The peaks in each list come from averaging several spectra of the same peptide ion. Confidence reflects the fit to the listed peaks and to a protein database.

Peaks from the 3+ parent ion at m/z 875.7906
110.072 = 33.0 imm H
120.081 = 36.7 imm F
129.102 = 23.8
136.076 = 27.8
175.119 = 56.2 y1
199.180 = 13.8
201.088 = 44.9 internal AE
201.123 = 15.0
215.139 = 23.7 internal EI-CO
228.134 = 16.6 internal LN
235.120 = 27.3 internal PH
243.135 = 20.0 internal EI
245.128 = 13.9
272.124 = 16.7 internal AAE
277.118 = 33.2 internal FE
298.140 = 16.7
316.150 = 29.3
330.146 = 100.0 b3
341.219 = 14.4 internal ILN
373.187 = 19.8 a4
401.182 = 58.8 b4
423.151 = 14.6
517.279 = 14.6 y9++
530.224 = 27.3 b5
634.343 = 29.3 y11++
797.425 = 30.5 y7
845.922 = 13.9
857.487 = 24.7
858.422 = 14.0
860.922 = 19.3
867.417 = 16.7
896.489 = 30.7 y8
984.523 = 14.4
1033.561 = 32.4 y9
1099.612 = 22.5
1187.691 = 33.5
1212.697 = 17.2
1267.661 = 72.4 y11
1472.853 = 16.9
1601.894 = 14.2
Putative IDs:
  Q[Gln->pyro-Glu]FAAEIFEILNVPHHVEVVSAHR	90%
PTMs: cyclisation to pyroglutamate on Q1; Molecular formula: C121H181N33O33; Monoisotopic mass: 2624.3500 Da; Share of listed intensity explained: 67%; Bonds covered: 8 of 22; Protein: N5-carboxyaminoimidazole ribonucleotide mutase (purE, P0AG18); Organism: Escherichia coli; Residues whose order the peaks leave open: Q1-A3, I6-V12, P13-H14, E17-H22

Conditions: Origin (species): Escherichia coli. Fragmentation by HCD.